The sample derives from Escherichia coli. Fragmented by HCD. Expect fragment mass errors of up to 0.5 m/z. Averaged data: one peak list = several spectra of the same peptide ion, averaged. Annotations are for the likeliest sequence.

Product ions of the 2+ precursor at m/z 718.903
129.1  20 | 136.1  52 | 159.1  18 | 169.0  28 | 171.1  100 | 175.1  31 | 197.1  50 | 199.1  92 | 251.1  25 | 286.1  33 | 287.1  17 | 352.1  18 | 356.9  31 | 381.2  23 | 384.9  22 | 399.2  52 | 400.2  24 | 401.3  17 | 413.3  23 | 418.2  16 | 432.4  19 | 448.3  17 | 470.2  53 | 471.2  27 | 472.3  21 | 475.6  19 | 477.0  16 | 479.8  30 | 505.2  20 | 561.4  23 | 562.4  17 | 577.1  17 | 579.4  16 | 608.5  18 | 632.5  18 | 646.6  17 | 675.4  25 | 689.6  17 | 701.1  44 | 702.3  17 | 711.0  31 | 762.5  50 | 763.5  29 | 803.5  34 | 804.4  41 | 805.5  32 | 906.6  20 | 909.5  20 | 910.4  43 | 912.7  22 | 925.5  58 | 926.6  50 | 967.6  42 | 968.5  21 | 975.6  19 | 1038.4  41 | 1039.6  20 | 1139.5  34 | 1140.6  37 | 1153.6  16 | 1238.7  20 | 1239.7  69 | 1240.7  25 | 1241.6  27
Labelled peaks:
| m/z | ion |
|---|---|
| 171.1 | a(2) |
| 199.1 | b(2) |
| 925.5 | y(9) |
| 136.1 | imm(Y) |
| 762.5 | y(8) |
| 1139.5 | y(11) |
| 763.5 | y(8) iso1 |
| 675.4 | b(6) |
| 413.3 | b(4) |
| 505.2 | y(5) |
| 1238.7 | y(12) |
| 129.1 | y(1)-H2O |
| 418.2 | y(4) |
Possible sequences:
#1 VVVDVYGSLSLTGK, probability 99%
Formula: C65H109N15O21
Calculated monoisotopic mass: 1435.7922 Da
Explained intensity: 28%
Protein match: L-serine dehydratase 2 (sdaB, P30744)
Residues: 45-58
Order not fixed by the main ion series: G7-L9, L11-K14